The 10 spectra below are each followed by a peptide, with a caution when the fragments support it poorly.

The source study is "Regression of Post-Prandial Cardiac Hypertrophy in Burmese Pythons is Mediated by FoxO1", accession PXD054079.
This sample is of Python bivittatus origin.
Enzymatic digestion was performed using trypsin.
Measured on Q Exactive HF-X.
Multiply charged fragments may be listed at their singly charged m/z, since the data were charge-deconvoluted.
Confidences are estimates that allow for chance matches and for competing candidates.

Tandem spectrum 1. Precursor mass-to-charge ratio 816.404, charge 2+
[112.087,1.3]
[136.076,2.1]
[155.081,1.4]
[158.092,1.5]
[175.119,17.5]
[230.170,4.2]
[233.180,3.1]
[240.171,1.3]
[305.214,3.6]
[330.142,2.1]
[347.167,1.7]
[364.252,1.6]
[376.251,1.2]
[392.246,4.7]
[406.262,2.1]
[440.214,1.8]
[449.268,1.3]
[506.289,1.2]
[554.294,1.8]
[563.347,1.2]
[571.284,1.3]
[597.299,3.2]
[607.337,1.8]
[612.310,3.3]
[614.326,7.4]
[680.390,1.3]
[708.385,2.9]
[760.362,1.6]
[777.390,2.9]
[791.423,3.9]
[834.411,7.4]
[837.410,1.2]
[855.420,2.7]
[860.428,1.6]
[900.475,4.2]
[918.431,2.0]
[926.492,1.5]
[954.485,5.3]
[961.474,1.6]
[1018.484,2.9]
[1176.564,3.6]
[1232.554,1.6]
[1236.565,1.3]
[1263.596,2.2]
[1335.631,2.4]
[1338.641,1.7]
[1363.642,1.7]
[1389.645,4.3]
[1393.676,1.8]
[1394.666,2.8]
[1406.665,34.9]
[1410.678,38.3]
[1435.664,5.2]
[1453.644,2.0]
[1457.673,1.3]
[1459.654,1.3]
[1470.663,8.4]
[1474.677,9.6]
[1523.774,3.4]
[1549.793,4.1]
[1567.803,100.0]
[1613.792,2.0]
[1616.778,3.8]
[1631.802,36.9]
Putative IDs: {"(tmtpro)-SGGTTM(ox)YPGIGDR": "very high"}
Chemical formula: C62[13C]7H111N17[15N]2O24S; Share of listed intensity explained: 30%; Backbone bonds with an ion: 9 of 12; Specificity: one end was not made by the enzyme; Residues the ladder does not order: P8-I10, G11-D12
Peaks accounted for: 1631.80 = parent, 175.12 = y1, 614.33 = y6, 954.49 = b7-CH4SO, 392.25 = b1, 791.42 = b6-CH4SO, 1176.56 = y12-CH4SO, 305.21 = cleaved tag, 597.30 = y6-NH3, 708.39 = b5, 777.39 = y7, 1018.48 = b7, 855.42 = b6, 136.08 = Imm-Y, 330.14 = y3-NH3, 607.34 = b4, 347.17 = y3, 760.36 = y7-NH3, 364.25 = a1, 860.43 = y8-CH4SO, 961.47 = y9-CH4SO, 158.09 = y1-NH3, 680.39 = a5, 112.09 = Imm-R-NH3, 449.27 = b2, 506.29 = b3, 837.41 = b6-H2O

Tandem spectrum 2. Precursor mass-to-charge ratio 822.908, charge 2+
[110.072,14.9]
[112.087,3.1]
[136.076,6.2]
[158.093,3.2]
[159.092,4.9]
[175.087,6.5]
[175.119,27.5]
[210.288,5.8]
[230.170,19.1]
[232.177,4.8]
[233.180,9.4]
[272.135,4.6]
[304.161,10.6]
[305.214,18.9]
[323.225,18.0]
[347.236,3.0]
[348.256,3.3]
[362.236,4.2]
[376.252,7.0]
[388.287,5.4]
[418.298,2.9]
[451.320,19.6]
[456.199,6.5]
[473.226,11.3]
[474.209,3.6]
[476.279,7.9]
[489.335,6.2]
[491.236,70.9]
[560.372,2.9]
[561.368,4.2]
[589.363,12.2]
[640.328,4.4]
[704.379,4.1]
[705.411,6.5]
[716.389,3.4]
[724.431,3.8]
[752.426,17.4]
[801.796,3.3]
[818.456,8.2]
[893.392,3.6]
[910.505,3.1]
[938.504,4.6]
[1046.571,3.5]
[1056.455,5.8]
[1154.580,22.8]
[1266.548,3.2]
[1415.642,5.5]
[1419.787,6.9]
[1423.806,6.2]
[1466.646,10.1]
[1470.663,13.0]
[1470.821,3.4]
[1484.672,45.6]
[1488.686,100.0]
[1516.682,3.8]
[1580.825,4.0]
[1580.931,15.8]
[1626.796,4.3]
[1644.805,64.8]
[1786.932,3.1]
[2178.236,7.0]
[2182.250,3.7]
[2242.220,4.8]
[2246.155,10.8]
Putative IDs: {"(tmtpro)-GNLYWTDW(ox)NR": "moderate"}
Peaks accounted for: 491.24 = y3, 1644.81 = parent, 175.12 = y1, 1154.58 = b7, 305.21 = cleaved tag, 752.43 = b4, 589.36 = b3, 473.23 = y3-H2O, 476.28 = b2, 136.08 = Imm-Y, 1056.46 = y7, 159.09 = Imm-W, 272.14 = y2-NH3, 938.50 = b5, 362.24 = b1, 561.37 = a3, 724.43 = a4, 893.39 = y6, 474.21 = y3-NH3, 1266.55 = y9-NH3, 158.09 = y1-NH3, 910.51 = a5, 112.09 = Imm-R-NH3

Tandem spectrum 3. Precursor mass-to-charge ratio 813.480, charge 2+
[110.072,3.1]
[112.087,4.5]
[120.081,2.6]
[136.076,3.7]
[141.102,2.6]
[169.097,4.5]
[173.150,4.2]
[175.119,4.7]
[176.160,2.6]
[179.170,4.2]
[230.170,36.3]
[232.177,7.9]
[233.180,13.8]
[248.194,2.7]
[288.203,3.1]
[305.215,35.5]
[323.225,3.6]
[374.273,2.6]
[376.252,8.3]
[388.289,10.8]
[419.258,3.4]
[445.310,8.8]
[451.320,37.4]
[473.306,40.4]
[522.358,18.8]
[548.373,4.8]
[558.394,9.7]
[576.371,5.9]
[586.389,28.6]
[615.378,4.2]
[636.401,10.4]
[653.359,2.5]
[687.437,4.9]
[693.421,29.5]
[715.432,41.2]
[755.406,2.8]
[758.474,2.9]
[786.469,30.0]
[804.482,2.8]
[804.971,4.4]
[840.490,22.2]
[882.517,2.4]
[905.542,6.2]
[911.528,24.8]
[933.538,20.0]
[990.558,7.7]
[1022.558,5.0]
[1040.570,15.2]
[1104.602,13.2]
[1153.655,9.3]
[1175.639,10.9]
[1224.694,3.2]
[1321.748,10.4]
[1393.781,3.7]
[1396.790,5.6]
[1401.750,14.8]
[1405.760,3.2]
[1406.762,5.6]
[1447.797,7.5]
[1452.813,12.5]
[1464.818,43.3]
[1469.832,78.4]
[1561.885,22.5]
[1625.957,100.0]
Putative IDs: {"(tmtpro)-PALEAFGNAK(tmtpro)": "very high"}
Chemical formula: C62[13C]14H122N14[15N]4O20; Share of listed intensity explained: 61%; Backbone bonds with an ion: 9 of 9; Specificity: one end was not made by the enzyme; Residues the ladder does not order: none
Peaks accounted for: 1625.96 = parent, 715.43 = b4, 473.31 = b2, 451.32 = y1, 305.22 = cleaved tag, 786.47 = b5, 693.42 = y4, 586.39 = b3, 911.53 = y6, 840.49 = y5, 933.54 = b6, 522.36 = y2, 1040.57 = y7, 1104.60 = b8, 1175.64 = b9, 636.40 = y3, 558.39 = a3, 1153.66 = y8, 445.31 = a2, 990.56 = b7, 905.54 = a6, 1022.56 = y7-H2O, 687.44 = a4, 804.97 = parent-NH3 2+, 1224.69 = y9, 758.47 = a5, 804.48 = parent-H2O 2+, 374.27 = a1, 120.08 = Imm-F

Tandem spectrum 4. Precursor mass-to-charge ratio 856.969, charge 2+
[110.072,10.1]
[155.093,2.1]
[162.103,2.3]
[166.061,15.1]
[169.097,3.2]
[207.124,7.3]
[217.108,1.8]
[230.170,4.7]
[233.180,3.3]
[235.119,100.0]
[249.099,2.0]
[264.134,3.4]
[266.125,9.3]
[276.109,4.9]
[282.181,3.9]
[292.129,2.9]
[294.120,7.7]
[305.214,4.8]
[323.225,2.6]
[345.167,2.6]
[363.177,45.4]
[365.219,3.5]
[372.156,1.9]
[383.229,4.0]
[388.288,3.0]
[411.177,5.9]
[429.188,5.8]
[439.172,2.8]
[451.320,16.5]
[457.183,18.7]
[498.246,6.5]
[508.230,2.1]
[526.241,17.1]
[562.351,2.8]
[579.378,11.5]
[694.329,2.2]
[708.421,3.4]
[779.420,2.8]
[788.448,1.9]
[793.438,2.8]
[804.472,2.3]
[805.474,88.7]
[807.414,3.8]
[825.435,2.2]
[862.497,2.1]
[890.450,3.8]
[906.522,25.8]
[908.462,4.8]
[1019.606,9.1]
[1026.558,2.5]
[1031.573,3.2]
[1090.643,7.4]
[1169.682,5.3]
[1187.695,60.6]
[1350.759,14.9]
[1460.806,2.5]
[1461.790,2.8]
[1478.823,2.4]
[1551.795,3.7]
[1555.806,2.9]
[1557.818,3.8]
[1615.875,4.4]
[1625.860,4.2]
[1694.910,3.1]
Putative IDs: {"PHQYPALTPEQK(tmtpro)": "very high"}
Chemical formula: C72[13C]7H122N18[15N]2O22; Share of listed intensity explained: 82%; Backbone bonds with an ion: 11 of 11; Residues the ladder does not order: none
Peaks accounted for: 235.12 = b2, 805.47 = y4, 1187.70 = y8, 363.18 = b3, 906.52 = y5, 526.24 = b4, 451.32 = y1, 1350.76 = y9, 579.38 = y2, 110.07 = Imm-H, 266.13 = int. HQ, 1019.61 = y6, 1090.64 = y7, 207.12 = a2, 498.25 = a4, 429.19 = int. HQY, 1169.68 = y8-H2O, 908.46 = b8, 305.21 = cleaved tag, 1615.88 = y11, 383.23 = int. PALT, 282.18 = int. PAL, 890.45 = b8-H2O, 807.41 = b7, 264.13 = int. QY-CO, 708.42 = y3, 169.10 = int. PA, 292.13 = int. QY, 1461.79 = y10-NH3, 562.35 = y2-NH3, 779.42 = a7, 345.17 = b3-H2O, 1460.81 = y10-H2O, 1478.82 = y10, 694.33 = b6, 508.23 = b4-H2O, 788.45 = y4-NH3, 217.11 = b2-H2O

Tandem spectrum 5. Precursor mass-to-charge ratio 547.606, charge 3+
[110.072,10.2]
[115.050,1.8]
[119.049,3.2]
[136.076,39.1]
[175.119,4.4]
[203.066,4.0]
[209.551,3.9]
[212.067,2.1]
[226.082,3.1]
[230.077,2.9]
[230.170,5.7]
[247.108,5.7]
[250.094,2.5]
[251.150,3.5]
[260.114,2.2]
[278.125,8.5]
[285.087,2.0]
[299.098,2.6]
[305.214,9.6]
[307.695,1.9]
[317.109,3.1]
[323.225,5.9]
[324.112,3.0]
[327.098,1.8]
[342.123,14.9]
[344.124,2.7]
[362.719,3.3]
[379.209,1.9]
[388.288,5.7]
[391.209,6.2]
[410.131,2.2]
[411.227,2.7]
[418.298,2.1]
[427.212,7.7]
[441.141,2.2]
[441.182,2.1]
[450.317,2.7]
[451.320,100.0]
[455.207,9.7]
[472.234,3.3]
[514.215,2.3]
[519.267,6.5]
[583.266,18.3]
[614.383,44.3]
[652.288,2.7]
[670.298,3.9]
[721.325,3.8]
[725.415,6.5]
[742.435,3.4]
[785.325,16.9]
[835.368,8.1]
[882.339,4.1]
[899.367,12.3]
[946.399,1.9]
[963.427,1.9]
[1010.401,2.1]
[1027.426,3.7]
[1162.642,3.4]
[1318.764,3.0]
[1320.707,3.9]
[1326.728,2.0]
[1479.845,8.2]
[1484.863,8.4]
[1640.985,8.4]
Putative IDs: {"M(ox)GHLQSDNQYK(tmtpro)": "moderate", "MGH(ox)LQSDNQYK(tmtpro)": "very low"}
Peaks accounted for (best match): 451.32 = y1, 614.38 = y2, 136.08 = Imm-Y, 583.27 = b5, 785.33 = b7, 342.12 = b3, 899.37 = b8, 110.07 = Imm-H, 455.21 = b4, 305.21 = cleaved tag, 278.13 = b3-CH4SO, 835.37 = b8-CH4SO, 427.21 = a4, 519.27 = b5-CH4SO, 725.42 = y3-NH3, 391.21 = b4-CH4SO, 882.34 = b8-NH3, 203.07 = int. SD, 670.30 = b6, 721.33 = b7-CH4SO, 1027.43 = b9, 251.15 = int. HL, 742.44 = y3, 317.11 = int. SDN, 324.11 = b3-H2O, 230.08 = int. DN, 652.29 = b6-H2O, 299.10 = int. SDN-H2O, 514.22 = b9 2+, 1010.40 = b9-NH3, 441.18 = b8-H2O 2+, 379.21 = int. HLQ, 307.70 = y2 2+, 963.43 = b9-CH4SO

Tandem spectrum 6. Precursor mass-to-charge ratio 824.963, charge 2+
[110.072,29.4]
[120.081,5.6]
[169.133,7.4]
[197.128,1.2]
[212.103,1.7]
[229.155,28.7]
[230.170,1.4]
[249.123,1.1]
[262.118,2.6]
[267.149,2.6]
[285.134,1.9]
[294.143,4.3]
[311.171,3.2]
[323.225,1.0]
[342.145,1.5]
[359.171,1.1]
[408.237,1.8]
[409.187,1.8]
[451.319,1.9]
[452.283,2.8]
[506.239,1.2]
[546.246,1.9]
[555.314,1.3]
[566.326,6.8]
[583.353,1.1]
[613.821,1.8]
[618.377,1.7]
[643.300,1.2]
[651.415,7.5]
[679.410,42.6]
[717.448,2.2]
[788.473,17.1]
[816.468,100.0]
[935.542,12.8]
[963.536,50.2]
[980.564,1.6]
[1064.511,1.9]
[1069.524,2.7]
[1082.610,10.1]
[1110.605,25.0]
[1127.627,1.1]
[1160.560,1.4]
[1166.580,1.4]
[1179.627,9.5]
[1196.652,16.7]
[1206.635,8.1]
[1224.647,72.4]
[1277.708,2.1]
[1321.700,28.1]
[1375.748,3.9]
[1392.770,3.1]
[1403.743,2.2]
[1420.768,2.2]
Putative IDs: {"(tmtpro)-FGGLHFFNPVPL": "very high"}
Chemical formula: C76[13C]7H118N16[15N]2O17; Share of listed intensity explained: 91%; Backbone bonds with an ion: 9 of 11; Specificity: one end was not made by the enzyme; Residues the ladder does not order: P11-L12
Peaks accounted for: 816.47 = b5, 1224.65 = b8, 963.54 = b6, 679.41 = b4, 110.07 = Imm-H, 229.16 = y2, 1321.70 = b9, 1110.61 = b7, 788.47 = a5, 1196.65 = a8, 935.54 = a6, 1082.61 = a7, 1206.64 = b8-H2O, 651.42 = a4, 169.13 = int. PV-CO, 566.33 = b3, 120.08 = Imm-F, 311.17 = int. NPV, 1392.77 = a10, 452.28 = b1, 262.12 = int. FN, 1420.77 = b10, 1403.74 = b10-NH3, 546.25 = int. HFFN, 285.13 = int. HF, 409.19 = int. FFN, 212.10 = int. NP, 197.13 = int. PV, 506.24 = int. FFNP, 359.17 = int. FNP

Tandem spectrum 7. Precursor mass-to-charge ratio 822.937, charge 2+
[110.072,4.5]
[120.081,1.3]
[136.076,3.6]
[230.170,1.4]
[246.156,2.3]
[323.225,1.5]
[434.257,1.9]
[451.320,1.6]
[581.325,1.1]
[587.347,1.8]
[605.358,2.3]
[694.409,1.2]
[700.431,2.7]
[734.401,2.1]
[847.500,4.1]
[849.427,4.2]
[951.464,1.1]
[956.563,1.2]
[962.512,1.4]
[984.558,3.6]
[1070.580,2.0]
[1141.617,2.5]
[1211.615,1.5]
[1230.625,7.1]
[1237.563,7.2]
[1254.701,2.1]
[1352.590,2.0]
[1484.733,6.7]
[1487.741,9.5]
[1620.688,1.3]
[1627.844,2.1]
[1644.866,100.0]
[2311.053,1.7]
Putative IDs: {"(tmtpro)-EFIW(kyn)NTLNSGR": "very low"}
Peaks accounted for: 1644.87 = parent, 434.26 = b1, 1211.62 = y10, 120.08 = Imm-F, 694.41 = b3, 951.46 = y8, 581.33 = b2

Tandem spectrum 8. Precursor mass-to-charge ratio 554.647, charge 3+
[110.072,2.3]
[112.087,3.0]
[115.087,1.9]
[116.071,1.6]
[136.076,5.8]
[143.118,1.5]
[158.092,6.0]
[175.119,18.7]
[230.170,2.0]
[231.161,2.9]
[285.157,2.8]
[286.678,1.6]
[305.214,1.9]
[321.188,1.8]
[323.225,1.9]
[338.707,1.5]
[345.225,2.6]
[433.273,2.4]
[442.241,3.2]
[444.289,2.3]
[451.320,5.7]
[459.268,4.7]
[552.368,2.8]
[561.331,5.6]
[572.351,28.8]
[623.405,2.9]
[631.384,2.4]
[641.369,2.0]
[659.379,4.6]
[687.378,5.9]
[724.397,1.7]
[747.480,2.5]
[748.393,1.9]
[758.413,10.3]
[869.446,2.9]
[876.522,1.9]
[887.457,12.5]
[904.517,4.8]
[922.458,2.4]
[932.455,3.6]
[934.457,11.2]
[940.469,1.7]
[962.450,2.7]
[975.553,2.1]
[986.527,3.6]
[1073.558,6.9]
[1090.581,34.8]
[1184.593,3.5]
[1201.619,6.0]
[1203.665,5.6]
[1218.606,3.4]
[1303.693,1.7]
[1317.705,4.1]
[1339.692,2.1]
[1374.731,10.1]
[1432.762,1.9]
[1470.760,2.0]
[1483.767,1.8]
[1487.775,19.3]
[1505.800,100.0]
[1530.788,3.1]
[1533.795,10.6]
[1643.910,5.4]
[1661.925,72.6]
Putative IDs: {"(tmtpro)-RQSVEADINGLR": "very high"}
Chemical formula: C63[13C]7H121N21[15N]2O23; Share of listed intensity explained: 55%; Backbone bonds with an ion: 11 of 11; Specificity: one end was not made by the enzyme; Residues the ladder does not order: none
Peaks accounted for: 1661.93 = parent, 1090.58 = b7, 572.35 = y5, 175.12 = y1, 887.46 = y8, 758.41 = y7, 1374.73 = b10, 1073.56 = y10, 1201.62 = y11, 158.09 = y1-NH3, 687.38 = y6, 1203.67 = b8, 904.52 = b5, 459.27 = y4, 659.38 = b3-NH3, 1317.71 = b9, 986.53 = y9, 1184.59 = y11-NH3, 442.24 = y4-NH3, 112.09 = Imm-R-NH3, 231.16 = b1 2+, 869.45 = y8-H2O, 285.16 = int. ING, 345.23 = y3, 975.55 = b6, 876.52 = a5, 305.21 = cleaved tag, 286.68 = y5 2+, 338.71 = b3 2+

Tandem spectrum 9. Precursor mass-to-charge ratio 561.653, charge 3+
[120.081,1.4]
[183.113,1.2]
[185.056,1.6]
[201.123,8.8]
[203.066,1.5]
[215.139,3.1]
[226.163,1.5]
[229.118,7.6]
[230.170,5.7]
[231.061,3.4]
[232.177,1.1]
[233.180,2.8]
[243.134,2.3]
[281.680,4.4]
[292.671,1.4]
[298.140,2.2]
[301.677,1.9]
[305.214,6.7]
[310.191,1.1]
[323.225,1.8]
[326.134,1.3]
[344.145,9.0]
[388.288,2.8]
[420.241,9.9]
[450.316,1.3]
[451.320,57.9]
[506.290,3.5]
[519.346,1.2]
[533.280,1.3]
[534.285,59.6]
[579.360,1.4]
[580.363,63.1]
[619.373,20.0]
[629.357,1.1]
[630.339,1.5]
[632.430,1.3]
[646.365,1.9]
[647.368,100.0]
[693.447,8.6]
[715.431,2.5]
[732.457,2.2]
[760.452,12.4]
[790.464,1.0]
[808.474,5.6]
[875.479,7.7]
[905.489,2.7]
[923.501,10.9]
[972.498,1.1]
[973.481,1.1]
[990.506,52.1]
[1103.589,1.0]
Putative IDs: {"(tmtpro)-DNLLDDLQ(deam)K(tmtpro)": "very high"}
Chemical formula: C61[13C]14H125N13[15N]4O25; Share of listed intensity explained: 92%; Backbone bonds with an ion: 8 of 8; Residues the ladder does not order: none
Peaks accounted for: 647.37 = b3, 580.36 = y2, 534.29 = b2, 451.32 = y1, 990.51 = b6, 619.37 = a3, 760.45 = b4, 923.50 = y5, 420.24 = b1, 344.15 = int. LDD, 201.12 = int. LD-CO, 693.45 = y3, 875.48 = b5, 229.12 = int. LD, 305.21 = cleaved tag, 808.47 = y4, 506.29 = a2, 231.06 = int. DD, 215.14 = int. LQ(deam)-CO, 905.49 = y5-H2O, 243.13 = int. LQ(deam), 732.46 = a4, 630.34 = b3-NH3, 226.16 = y1 2+, 203.07 = int. DD-CO, 972.50 = b6-H2O, 973.48 = b6-NH3, 629.36 = b3-H2O, 1103.59 = b7, 790.46 = y4-H2O

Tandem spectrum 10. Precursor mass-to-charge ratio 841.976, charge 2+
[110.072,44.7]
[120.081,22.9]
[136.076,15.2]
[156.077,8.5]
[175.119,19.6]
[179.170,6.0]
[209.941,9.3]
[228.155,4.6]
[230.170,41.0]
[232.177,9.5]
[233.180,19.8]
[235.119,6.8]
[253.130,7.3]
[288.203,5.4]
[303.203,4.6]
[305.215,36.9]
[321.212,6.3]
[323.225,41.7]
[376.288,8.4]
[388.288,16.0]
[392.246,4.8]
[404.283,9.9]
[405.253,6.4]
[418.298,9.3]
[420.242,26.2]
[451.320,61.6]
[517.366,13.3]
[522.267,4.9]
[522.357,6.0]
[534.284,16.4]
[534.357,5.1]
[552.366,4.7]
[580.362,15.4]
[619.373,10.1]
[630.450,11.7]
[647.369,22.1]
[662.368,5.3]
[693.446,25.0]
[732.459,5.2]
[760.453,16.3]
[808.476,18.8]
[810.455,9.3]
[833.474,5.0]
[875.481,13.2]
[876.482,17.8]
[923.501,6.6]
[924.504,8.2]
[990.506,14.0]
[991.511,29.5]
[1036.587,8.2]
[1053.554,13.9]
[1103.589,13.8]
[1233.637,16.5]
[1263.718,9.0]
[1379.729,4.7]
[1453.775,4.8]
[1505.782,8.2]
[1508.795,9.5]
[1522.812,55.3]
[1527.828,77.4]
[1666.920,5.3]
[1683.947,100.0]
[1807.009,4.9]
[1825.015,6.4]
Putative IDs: {"(tmtpro)-DNLLDDLQ(deam)K(tmtpro)": "very high"}
Chemical formula: C61[13C]14H125N13[15N]4O25; Share of listed intensity explained: 30%; Backbone bonds with an ion: 8 of 8; Residues the ladder does not order: none
Peaks accounted for: 451.32 = y1, 305.22 = cleaved tag, 420.24 = b1, 693.45 = y3, 647.37 = b3, 808.48 = y4, 534.28 = b2, 760.45 = b4, 580.36 = y2, 990.51 = b6, 1103.59 = b7, 875.48 = b5, 619.37 = a3, 1263.72 = y8, 1036.59 = y6, 923.50 = y5, 732.46 = a4, 392.25 = a1